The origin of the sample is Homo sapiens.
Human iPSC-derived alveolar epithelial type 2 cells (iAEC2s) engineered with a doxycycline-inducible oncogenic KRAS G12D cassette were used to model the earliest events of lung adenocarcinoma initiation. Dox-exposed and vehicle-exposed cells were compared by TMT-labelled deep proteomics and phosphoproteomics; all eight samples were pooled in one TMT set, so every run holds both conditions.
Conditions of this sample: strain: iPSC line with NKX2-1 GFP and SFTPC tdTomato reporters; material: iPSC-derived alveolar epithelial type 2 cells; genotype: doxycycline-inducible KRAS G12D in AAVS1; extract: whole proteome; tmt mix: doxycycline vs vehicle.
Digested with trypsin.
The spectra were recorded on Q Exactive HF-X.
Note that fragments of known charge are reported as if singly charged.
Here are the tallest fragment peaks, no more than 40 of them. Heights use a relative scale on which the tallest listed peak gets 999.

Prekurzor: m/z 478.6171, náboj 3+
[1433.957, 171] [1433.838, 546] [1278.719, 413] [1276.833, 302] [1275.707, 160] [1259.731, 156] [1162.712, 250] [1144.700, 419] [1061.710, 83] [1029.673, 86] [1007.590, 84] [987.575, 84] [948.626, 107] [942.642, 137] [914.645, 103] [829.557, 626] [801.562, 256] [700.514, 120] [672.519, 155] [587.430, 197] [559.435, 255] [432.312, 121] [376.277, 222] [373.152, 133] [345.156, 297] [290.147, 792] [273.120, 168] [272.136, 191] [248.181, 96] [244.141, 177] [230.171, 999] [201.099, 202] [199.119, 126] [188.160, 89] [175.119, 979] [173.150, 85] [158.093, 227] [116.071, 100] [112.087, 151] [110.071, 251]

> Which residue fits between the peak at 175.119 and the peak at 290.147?
Observed difference: 115.028. Matching residue: asparagine (N) with deamidation. Residue mass: 115.027.

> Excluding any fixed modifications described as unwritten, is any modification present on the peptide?
Yes, namely a TMT 6/10/11-plex tag on the N-terminus, a TMT 6/10/11-plex tag on K1 and deamidation on N7.

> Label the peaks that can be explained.
112.087  immonium R-NH3
158.093  y1-NH3
175.119  y1
230.171  whole tag
272.136  y2-H2O
273.120  y2-NH3
290.147  y2
559.435  a1
587.430  b1
672.519  a2
700.514  b2
801.562  a3
829.557  b3
914.645  a4
942.642  b4
1029.673  b5
1144.700  b6
1259.731  b7
1433.838  prec

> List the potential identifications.
(tmt)-K(tmt)LELSDN(deam)R (firm)

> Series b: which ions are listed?
b1, b2, b3, b4, b5, b6 and b7.